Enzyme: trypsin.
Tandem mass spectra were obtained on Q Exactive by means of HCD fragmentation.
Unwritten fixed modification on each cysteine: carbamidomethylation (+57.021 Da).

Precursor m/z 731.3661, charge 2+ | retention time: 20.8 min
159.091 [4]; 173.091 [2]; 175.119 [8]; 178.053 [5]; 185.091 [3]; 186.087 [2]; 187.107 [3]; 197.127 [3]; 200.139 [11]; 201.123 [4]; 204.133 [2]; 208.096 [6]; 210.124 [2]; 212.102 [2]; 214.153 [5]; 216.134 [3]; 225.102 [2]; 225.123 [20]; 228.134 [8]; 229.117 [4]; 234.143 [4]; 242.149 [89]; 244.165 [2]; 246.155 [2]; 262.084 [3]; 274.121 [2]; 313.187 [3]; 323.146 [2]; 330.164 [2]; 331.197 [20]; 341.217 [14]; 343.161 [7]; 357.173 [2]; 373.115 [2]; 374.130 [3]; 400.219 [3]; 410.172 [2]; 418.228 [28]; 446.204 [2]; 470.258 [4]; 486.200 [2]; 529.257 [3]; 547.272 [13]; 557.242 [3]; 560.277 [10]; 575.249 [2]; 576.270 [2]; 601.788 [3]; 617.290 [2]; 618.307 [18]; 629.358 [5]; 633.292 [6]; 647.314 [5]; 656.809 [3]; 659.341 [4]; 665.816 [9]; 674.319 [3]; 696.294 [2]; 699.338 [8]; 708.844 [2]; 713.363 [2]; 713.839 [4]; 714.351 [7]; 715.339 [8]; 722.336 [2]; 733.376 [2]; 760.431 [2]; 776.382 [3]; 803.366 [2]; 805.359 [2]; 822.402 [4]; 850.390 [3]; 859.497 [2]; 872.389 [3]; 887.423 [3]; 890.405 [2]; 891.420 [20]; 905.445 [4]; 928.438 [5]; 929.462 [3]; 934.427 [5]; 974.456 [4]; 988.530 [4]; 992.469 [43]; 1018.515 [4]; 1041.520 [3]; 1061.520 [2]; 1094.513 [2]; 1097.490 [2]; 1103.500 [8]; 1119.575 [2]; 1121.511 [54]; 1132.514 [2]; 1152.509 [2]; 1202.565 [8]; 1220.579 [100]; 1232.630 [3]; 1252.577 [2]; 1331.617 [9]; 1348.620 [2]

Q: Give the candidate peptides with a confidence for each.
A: LQVETCLAESPSK
Chance of being right: 0.99
Close rivals: none

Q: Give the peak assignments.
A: 234.143 is y2 +SK, 331.197 is y3 +P, 418.228 is y4 +S, 547.272 is y5 +E, 618.307 is y6 +A, 891.420 is y8 +CL, 992.469 is y9 +T, 1121.511 is y10 +E, 1220.579 is y11 +V, 242.149 is b2 +LQ, 341.217 is b3 +V, 470.258 is b4 +E, 216.134 is y2-18, 313.187 is y3-18, 400.219 is y4-18, 529.257 is y5-18, 974.456 is y9-18, 1103.500 is y10-18, 1202.565 is y11-18, 601.788 is y11-18^2, 1331.617 is y12-17, 665.816 is y12-18^2, 225.123 is b2-17, 214.153 is a2, 185.091 is int SP, 200.139 is int QV-28, 201.123 is int VE-28, 228.134 is int QV, 229.117 is int VE, 262.084 is int TC, 274.121 is int CL, 330.164 is int VET, 357.173 is int QVE, 446.204 is int TCLA

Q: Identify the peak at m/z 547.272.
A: m/z 547.272, ion y5, the last 5 residues (ESPSK), charge 1+.

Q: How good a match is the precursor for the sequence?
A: -0.3 ppm, based on a calculated m/z of 731.3663.

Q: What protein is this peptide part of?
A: non-specific serine/threonine protein kinase (LOC104244823, A0A1U7YIH3, Nicotiana sylvestris), residues 652 to 664 (not unique: other genes encoding it, 2).